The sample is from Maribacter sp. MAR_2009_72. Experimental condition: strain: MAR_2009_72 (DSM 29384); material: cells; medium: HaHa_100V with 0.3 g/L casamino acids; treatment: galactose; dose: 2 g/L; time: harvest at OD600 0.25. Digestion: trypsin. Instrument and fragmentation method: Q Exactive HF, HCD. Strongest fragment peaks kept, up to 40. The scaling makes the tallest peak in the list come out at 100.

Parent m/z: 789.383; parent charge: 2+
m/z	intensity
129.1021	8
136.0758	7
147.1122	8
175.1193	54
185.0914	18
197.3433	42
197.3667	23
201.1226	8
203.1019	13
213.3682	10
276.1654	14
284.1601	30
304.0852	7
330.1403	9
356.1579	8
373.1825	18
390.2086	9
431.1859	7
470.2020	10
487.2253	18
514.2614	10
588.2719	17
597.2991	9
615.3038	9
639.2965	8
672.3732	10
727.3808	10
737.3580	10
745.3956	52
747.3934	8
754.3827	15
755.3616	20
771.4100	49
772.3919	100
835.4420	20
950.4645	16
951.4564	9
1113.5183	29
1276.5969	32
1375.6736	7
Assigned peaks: y1 +K (147.1122); y6 (672.3732); y7 +Y (835.4420); y8 +D (950.4645); y9 +Y (1113.5183); y10 +Y (1276.5969); y11 +V (1375.6736); b2 +TT (203.1019); y1-H2O (129.1021); b2-H2O (185.0914); b3-H2O (284.1601); Y immonium (136.0758)
Candidate: TTVYYDYGRPSQK
ID confidence: 0.99
Alternative assignments: none
Mods: none | Monoisotopic mass: 1576.7522 Da | Bond coverage: 7 of 12 | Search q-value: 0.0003 | Measured neutral mass: 1576.751 Da | Residues the ladder does not order: G8-Q12